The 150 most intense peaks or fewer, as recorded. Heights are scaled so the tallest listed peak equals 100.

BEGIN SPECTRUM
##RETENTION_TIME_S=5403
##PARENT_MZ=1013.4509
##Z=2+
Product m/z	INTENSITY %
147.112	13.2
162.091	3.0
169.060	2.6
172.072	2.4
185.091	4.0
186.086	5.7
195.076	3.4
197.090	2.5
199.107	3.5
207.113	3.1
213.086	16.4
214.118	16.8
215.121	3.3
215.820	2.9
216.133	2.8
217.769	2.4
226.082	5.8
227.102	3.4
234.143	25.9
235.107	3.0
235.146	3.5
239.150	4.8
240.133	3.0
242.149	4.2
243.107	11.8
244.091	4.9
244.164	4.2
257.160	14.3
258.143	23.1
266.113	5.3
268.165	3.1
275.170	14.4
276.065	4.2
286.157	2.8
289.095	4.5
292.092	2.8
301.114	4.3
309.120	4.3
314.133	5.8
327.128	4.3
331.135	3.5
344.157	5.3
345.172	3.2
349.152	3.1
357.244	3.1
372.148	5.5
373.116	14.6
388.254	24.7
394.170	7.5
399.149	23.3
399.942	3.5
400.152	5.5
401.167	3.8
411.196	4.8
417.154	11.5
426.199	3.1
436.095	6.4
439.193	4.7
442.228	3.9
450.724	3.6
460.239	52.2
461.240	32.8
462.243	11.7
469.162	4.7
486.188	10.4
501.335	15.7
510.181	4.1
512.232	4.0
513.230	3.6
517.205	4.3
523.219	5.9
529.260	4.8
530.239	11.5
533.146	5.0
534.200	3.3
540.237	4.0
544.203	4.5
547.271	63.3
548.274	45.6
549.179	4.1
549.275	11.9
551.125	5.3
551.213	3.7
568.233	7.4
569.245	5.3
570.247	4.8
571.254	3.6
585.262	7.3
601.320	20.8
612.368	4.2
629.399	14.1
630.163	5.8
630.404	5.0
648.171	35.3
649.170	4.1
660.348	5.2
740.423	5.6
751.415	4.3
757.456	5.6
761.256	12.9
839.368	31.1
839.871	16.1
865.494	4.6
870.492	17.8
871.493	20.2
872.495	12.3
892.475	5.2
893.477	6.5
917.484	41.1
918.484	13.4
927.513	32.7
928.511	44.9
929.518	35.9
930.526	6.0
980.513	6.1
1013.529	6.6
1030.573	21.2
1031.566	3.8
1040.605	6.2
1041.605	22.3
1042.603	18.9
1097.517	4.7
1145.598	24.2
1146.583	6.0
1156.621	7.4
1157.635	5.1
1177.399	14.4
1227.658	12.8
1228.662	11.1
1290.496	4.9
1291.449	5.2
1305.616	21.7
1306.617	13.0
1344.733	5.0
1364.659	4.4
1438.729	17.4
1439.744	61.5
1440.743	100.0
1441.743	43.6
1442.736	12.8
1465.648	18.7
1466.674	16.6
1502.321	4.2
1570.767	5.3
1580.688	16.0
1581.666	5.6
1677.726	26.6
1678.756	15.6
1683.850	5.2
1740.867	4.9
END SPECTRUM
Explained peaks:
* 147.112 = y1 +K
* 275.170 = y2 +Q
* 388.254 = y3 +L
* 501.335 = y4 +L
* 629.399 = y5 +Q
* 757.456 = y6 +Q
* 917.484 = y7 +C(cam)
* 1030.573 = y8 +I
* 1145.598 = y9 +D
* 1305.616 = y10 +C(cam)
* 1465.648 = y11 +C(cam)
* 1580.688 = y12 +D
* 1677.726 = y13 +P
* 839.368 = y13²⁺
* 235.107 = b2 +FS
* 349.152 = b3 +N
* 257.160 = y2-H2O
* 258.143 = y2-NH3
* 612.368 = y5-NH3
* 740.423 = y6-NH3
* 331.135 = b3-H2O
* 544.203 = b5-NH3
* 207.113 = a2
* 327.128 = internal NPD
* 373.116 = internal PDC(cam)
* 417.154 = internal C(cam)QQ
* 436.095 = internal DC(cam)C(cam)
* 517.205 = internal DIC(cam)Q
* 530.239 = internal IC(cam)QQ
* 533.146 = internal PDC(cam)C(cam)
* 549.179 = internal C(cam)C(cam)DI
* 648.171 = internal PDC(cam)C(cam)D
* 761.256 = internal PDC(cam)C(cam)DI
* 630.404 = y5+i
* 649.170 = internal PDC(cam)C(cam)D+i
* 839.871 = y13²⁺+i
* 918.484 = y7+i
* 1306.617 = y10+i
Call: FSNPDC(cam)C(cam)DIC(cam)QQLLQK - 90%
Calculated monoisotopic mass: 2024.8754 Da
Bonds covered: 14 of 15
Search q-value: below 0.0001
Probable second peptide in the scan: VNAGNEPDADIGPLISPESK, 2+, precursor 1012.00. Ions: b2 214.118, y2 234.143, y4 460.239, y5 547.271, b6 585.262, y8 870.492, y9 927.513, y14 1438.729

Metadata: Biological source: Mytilus edulis. Sample conditions: material: digestive gland mitochondria; extract: phosphoprotein enrichment; treatment: normoxic control. The proteins underwent trypsin digestion. Run on Q Exactive.